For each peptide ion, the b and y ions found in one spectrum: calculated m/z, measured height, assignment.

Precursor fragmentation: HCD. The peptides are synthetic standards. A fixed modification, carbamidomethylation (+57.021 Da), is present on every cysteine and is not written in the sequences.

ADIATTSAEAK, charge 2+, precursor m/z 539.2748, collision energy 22
147.113 4 y(1)
187.071 21 b(2)
218.150 10 y(2)
300.155 77 b(3)
347.193 4 y(3)
354.182 2 y(7)++
371.193 43 b(4)
389.701 1 y(8)++
418.230 7 y(4)
446.243 44 y(9)++
472.240 13 b(5)
503.756 3 y(10)++
505.262 17 y(5)
573.288 2 b(6)
606.309 38 y(6)
660.320 1 b(7)
707.357 97 y(7)
731.357 1 b(8)
778.394 100 y(8)
860.400 1 b(9)
891.478 15 y(9)
931.437 1 b(10)
1006.505 2 y(10)

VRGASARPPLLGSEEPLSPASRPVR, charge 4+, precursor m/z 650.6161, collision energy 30
175.119 41 y(1)
186.124 5 y(3)++
349.706 42 b(7)++
371.240 11 y(3)
391.735 16 y(7)++
435.251 12 y(8)++
540.320 69 y(10)++
604.841 15 y(11)++
634.686 25 y(18)+++
696.391 27 b(14)++
741.389 26 y(14)++
760.913 100 b(15)++
782.096 36 y(23)+++
797.931 12 y(15)++
809.115 19 b(24)+++
809.439 29 b(16)++
909.497 12 b(18)++
951.526 15 y(18)++

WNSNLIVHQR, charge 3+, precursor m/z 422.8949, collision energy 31
175.119 14 y(1)
220.622 11 y(3)++
270.156 9 y(4)++
301.130 3 b(2)
303.178 17 y(2)
326.698 5 y(5)++
383.240 7 y(6)++
388.162 2 b(3)
440.236 56 y(3)
483.778 8 y(8)++
502.204 1 b(4)
539.305 100 y(4)
540.799 7 y(9)++
615.289 2 b(5)
652.389 46 y(5)
765.473 15 y(6)
879.516 7 y(7)
966.548 1 y(8)

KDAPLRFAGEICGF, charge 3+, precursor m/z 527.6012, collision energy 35
166.086 100 y(1)
223.108 48 y(2)
244.129 6 b(2)
315.166 6 b(3)
383.138 10 y(3)
450.259 4 b(8)++
478.769 8 b(9)++
543.291 72 b(10)++
599.833 17 b(11)++
679.848 5 b(12)++
681.404 2 b(6)
708.359 4 b(13)++
899.510 3 b(8)
956.531 5 b(9)
1085.574 24 b(10)
1198.658 5 b(11)

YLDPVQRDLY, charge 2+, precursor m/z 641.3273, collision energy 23
182.081 18 y(1)
277.155 70 b(2)
295.165 7 y(2)
392.182 97 b(3)
397.214 1 y(6)++
410.192 1 y(3)
436.735 2 b(7)++
445.740 51 y(7)++
489.234 2 b(4)
494.248 18 b(8)++
503.254 55 y(8)++
550.790 65 b(9)++
559.796 7 y(9)++
566.293 13 y(4)
588.303 5 b(5)
694.352 13 y(5)
716.361 4 b(6)
793.420 5 y(6)
872.462 3 b(7)
890.473 100 y(7)
987.489 10 b(8)
1005.500 84 y(8)
1100.573 10 b(9)
1118.584 5 y(9)

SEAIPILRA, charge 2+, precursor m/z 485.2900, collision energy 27
217.082 21 b(2)
246.156 1 y(2)
285.192 8 y(5)++
288.119 58 b(3)
341.734 1 y(6)++
359.240 1 y(3)
401.203 7 b(4)
472.324 1 y(4)
569.377 100 y(5)
682.461 6 y(6)
753.498 19 y(7)

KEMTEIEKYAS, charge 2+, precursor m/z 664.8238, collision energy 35
106.050 23 y(1)
177.087 49 y(2)
258.145 100 b(2)
310.141 3 b(5)++
389.185 53 b(3)
431.205 3 b(7)++
468.245 79 y(4)
490.233 19 b(4)
495.252 7 b(8)++
576.784 57 b(9)++
597.288 42 y(5)
612.302 55 b(10)++
619.276 53 b(5)
710.372 15 y(6)
732.360 70 b(6)
839.415 8 y(7)
861.402 87 b(7)
940.462 11 y(8)
989.497 51 b(8)
1071.503 15 y(9)
1152.561 6 b(9)
1200.545 10 y(10)

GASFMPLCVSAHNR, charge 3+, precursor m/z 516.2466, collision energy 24
129.066 6 b(2)
175.119 1 y(1)
216.098 6 b(3)
289.162 1 y(2)
342.183 2 y(6)++
363.166 1 b(4)
422.198 4 y(7)++
426.221 2 y(3)
478.740 4 y(8)++
494.207 3 b(5)
497.258 3 y(4)
527.267 100 y(9)++
584.290 9 y(5)
592.787 49 y(10)++
666.321 10 y(11)++
683.358 5 y(6)
709.837 18 y(12)++
843.389 8 y(7)
956.473 2 y(8)
1053.526 6 y(9)

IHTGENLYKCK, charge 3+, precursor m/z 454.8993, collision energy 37
147.113 10 y(1)
251.150 66 b(2)
299.655 5 y(4)++
307.143 100 y(2)
352.198 6 b(3)
356.197 5 y(5)++
409.219 2 b(4)
413.218 2 y(6)++
435.238 44 y(3)
477.739 2 y(7)++
506.250 6 y(8)++
538.262 10 b(5)
556.774 7 y(9)++
598.302 50 y(4)
625.303 4 y(10)++
652.305 23 b(6)
711.386 12 y(5)
765.389 1 b(7)
825.429 8 y(6)
954.471 2 y(7)
1011.493 4 y(8)
1112.541 2 y(9)

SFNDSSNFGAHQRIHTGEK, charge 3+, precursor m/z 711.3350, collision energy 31
147.113 6 y(1)
235.108 37 b(2)
276.155 1 y(2)
333.177 7 y(3)
349.151 5 b(3)
434.225 15 y(4)
464.178 7 b(4)
484.767 1 y(8)++
553.297 8 y(9)++
571.283 7 y(5)
588.815 2 y(10)++
617.326 14 y(11)++
690.860 15 y(12)++
747.882 16 y(13)++
791.398 37 y(14)++
834.914 56 y(15)++
840.469 4 y(7)
892.427 48 y(16)++
949.449 100 y(17)++
968.527 4 y(8)
1105.586 4 y(9)
1233.645 2 y(11)

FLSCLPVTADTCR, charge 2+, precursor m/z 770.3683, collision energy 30
175.119 1 y(1)
261.160 12 b(2)
335.150 1 y(2)
348.192 4 b(3)
362.158 1 y(6)++
436.197 8 y(3)
460.219 4 y(8)++
508.222 5 b(4)
516.761 1 y(9)++
551.224 3 y(4)
621.307 2 b(5)
622.261 4 y(5)
696.834 1 y(12)++
723.309 9 y(6)
822.377 4 y(7)
919.430 100 y(8)
1032.514 11 y(9)
1192.545 5 y(10)
1279.577 14 y(11)